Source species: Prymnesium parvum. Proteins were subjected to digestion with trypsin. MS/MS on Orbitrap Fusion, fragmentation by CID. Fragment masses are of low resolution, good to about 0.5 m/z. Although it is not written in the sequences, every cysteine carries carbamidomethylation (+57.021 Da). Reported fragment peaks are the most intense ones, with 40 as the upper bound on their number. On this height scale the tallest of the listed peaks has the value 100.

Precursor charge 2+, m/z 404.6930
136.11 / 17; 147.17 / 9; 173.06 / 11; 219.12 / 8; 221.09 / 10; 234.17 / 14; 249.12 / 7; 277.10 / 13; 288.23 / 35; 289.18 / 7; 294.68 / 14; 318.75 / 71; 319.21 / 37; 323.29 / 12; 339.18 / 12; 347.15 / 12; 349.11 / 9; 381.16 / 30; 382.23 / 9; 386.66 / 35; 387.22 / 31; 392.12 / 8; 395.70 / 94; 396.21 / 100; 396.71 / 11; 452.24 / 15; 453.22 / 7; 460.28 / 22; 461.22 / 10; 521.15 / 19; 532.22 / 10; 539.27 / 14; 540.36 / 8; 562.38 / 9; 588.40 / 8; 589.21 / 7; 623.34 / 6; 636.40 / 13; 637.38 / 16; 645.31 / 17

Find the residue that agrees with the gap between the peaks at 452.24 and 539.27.
With a residue mass of 87.03, serine (S) matches the gap of 87.03.

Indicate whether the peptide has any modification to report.
Modifications to report: none.

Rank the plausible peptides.
DGPSAFSK
Chance of being right: 99%

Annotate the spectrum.
395.70 parent-H2O 2+ | 318.75 y6 2+ | 381.16 y3 | 452.24 y4 | 539.27 y5 | 234.17 y2 | 636.40 y6 | 339.18 b4-H2O | 347.15 y7 2+ | 173.06 b2 | 147.17 y1 | 382.23 y3 iso1

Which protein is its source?
Crinkler (CRN) family protein (AB1Y20_007406, A0AB34IUX1), residues 290 to 297 (not unique: other genes encoding it, 2).

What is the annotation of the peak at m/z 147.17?
m/z 147.17 = y1; the last residue (K), charge 1+.

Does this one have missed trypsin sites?
No missed sites.

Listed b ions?
b2.